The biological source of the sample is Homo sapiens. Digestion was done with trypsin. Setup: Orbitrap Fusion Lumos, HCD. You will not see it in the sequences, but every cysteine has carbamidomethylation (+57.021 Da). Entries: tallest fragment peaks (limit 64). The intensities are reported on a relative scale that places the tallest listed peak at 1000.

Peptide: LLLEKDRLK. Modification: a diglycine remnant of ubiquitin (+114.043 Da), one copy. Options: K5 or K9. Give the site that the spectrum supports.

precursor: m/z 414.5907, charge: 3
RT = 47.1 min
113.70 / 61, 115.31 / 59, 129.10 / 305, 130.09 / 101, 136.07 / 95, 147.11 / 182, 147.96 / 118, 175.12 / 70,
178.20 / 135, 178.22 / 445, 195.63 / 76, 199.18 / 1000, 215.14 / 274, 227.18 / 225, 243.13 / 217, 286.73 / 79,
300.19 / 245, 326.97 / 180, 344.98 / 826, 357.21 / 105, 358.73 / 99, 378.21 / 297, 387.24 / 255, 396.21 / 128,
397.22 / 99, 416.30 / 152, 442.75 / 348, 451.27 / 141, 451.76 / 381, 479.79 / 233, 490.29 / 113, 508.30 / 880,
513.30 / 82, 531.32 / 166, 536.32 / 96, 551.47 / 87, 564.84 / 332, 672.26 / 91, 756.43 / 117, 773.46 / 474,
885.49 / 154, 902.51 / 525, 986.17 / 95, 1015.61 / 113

The modification must be on K5, not on K9, to fit y1 at 147.11, y3 at 416.30 and y4 at 531.32. K5 is the site: LLLEK(gg)DRLK.

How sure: 0.99
Matched peaks: 147.11: y1; 416.30: y3; 531.32: y4; 773.46: y5; 387.24: y5(2+); 902.51: y6; 451.76: y6(2+); 508.30: y7(2+); 564.84: y8(2+); 227.18: b2; 129.10: y1-H2O; 130.09: y1-NH3; 756.43: y5-NH3; 885.49: y6-NH3; 442.75: y6-H2O(2+); 199.18: a2; 215.14: int(LE-CO); 243.13: int(LE)